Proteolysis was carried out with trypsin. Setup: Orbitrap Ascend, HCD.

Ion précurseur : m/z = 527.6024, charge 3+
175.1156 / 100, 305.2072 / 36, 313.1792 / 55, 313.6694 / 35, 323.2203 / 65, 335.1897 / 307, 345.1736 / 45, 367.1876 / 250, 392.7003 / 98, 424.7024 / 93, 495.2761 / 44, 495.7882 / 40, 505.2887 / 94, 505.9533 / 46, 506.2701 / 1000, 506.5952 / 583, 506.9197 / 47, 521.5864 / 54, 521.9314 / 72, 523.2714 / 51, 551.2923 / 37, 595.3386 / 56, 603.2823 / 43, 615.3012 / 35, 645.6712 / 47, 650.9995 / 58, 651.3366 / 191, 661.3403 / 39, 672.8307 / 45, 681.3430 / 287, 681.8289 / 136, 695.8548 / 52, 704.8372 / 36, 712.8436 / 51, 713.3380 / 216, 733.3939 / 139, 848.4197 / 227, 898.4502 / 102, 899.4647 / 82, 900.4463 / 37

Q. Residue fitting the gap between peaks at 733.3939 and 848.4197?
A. Observed difference: 115.0258. Matching residue: aspartate (D). Residue mass: 115.0269.

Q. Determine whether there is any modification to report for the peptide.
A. Yes. To be listed: a TMTpro tag on the N-terminus and oxidation on M8.

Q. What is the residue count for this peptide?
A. Length: 11 residues.

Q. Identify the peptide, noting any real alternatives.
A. {"[TMTpro]-AELDDTPM[Oxidation]RGR": "99%"}

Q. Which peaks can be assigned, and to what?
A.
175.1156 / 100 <y1>, 305.2072 / 36 <?>, 313.1792 / 55 <?>, 313.6694 / 35 <?>, 323.2203 / 65 <?>, 335.1897 / 307 <y6-CH4SO 2+>, 345.1736 / 45 <?>, 367.1876 / 250 <y6 2+>, 392.7003 / 98 <y7-CH4SO 2+>, 424.7024 / 93 <y7 2+>, 495.2761 / 44 <?>, 495.7882 / 40 <?>, 505.2887 / 94 <b2>, 505.9533 / 46 <?>, 506.2701 / 1000 <parent-CH4SO 3+>, 506.5952 / 583 <?>, 506.9197 / 47 <?>, 521.5864 / 54 <parent-H2O 3+>, 521.9314 / 72 <parent-NH3 3+>, 523.2714 / 51 <?>, 551.2923 / 37 <?>, 595.3386 / 56 <?>, 603.2823 / 43 <y10 2+>, 615.3012 / 35 <y5-NH3>, 645.6712 / 47 <?>, 650.9995 / 58 <?>, 651.3366 / 191 <?>, 661.3403 / 39 <?>, 672.8307 / 45 <?>, 681.3430 / 287 <?>, 681.8289 / 136 <?>, 695.8548 / 52 <?>, 704.8372 / 36 <?>, 712.8436 / 51 <?>, 713.3380 / 216 <?>, 733.3939 / 139 <b4>, 848.4197 / 227 <b5>, 898.4502 / 102 <?>, 899.4647 / 82 <?>, 900.4463 / 37 <?>

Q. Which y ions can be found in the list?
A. y1, y6, y7 and y10.

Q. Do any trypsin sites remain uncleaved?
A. The enzyme failed to cut after R9, giving a count of 1.

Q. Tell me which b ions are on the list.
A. b2, b4 and b5.